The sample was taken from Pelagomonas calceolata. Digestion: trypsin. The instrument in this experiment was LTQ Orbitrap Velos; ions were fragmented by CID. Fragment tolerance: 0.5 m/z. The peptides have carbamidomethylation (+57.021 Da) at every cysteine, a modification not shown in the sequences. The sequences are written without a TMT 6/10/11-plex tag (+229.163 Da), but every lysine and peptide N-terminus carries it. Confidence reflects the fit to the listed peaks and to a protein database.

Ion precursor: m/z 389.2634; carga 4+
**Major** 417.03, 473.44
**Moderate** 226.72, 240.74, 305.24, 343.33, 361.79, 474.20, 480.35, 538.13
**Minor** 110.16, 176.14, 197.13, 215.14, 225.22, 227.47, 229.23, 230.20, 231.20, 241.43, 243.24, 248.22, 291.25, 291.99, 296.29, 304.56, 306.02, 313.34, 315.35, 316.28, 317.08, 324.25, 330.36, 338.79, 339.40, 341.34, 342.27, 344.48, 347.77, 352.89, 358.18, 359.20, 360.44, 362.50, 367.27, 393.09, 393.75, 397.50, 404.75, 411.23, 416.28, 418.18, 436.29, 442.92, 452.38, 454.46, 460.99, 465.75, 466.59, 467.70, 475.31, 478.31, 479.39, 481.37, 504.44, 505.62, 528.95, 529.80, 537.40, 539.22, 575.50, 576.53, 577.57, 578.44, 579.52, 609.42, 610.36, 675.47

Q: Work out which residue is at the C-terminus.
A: It is lysine (K).

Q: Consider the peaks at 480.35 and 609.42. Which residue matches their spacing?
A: Measured gap 129.07 versus residue mass 129.04: a match to glutamate (E).

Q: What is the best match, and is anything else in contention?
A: {"IHELVKK": "99%"}

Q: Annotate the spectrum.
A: 240.74 -> b2++ | 305.24 -> b3++ | 315.35 -> a1 | 343.33 -> b1 | 361.79 -> b4++ | 367.27 -> y2++ | 417.03 -> y3++ | 452.38 -> a2 | 473.44 -> y4++ | 480.35 -> b2 | 481.37 -> b2 iso1 | 528.95 -> y5-H2O++ | 538.13 -> y5++ | 609.42 -> b3 | 610.36 -> b3 iso1

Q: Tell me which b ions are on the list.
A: b1, b2, b3 and b4.

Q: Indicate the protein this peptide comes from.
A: Ribosomal protein L30 ferredoxin-like fold domain-containing protein (PCAL00307_LOCUS12608, A0A7S4E8W3), residues 230 to 236.

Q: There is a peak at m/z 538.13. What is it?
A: m/z 538.13 is y5++: the last 5 residues (ELVKK), charge 2+.

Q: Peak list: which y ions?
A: y2, y3, y4 and y5.